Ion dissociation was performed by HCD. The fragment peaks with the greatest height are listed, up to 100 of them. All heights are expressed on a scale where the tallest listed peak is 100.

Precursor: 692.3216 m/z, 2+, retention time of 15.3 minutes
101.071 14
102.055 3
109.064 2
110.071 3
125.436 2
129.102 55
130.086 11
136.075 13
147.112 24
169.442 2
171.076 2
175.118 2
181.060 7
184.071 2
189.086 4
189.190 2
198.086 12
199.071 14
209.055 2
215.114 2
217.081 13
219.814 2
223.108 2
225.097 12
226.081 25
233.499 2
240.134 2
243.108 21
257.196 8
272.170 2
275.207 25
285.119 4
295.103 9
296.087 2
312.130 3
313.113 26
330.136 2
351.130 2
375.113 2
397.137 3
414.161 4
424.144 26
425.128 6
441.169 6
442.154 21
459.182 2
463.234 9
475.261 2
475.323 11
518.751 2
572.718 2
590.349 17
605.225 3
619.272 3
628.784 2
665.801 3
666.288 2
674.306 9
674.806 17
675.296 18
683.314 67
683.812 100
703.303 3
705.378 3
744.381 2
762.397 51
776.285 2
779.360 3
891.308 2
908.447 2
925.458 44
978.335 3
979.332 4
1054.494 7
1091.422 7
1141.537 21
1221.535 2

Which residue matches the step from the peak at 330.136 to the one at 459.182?
Observed difference: 129.046. Matching residue: glutamate (E). Residue mass: 129.043.

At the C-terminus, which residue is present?
Lysine [K].

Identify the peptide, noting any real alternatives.
QNSEYGDDSIKK (near certain, 99%)

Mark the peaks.
101.071 a1, 102.055 immonium E, 129.102 y1-H2O, 130.086 y1-NH3, 136.075 immonium Y, 147.112 y1, 189.086 internal SE-CO, 199.071 internal SE-H2O, 215.114 a2, 217.081 internal SE, 225.097 b2-H2O, 226.081 b2-NH3, 243.108 b2, 257.196 y2-H2O, 275.207 y2, 312.130 b3-H2O, 313.113 b3-NH3, 330.136 b3, 375.113 internal GDDS, 441.169 b4-H2O, 442.154 b4-NH3, 459.182 b4, 463.234 y8²⁺, 475.323 y4, 518.751 y9-H2O²⁺, 590.349 y5, 605.225 b5-NH3, 619.272 b11²⁺, 683.314 prec-H2O²⁺, 683.812 prec-NH3²⁺, 705.378 y6, 744.381 y7-H2O, 762.397 y7, 776.285 b7-H2O, 891.308 b8-H2O, 925.458 y8, 978.335 b9-H2O, 979.332 b9-NH3, 1054.494 y9, 1091.422 b10-H2O, 1141.537 y10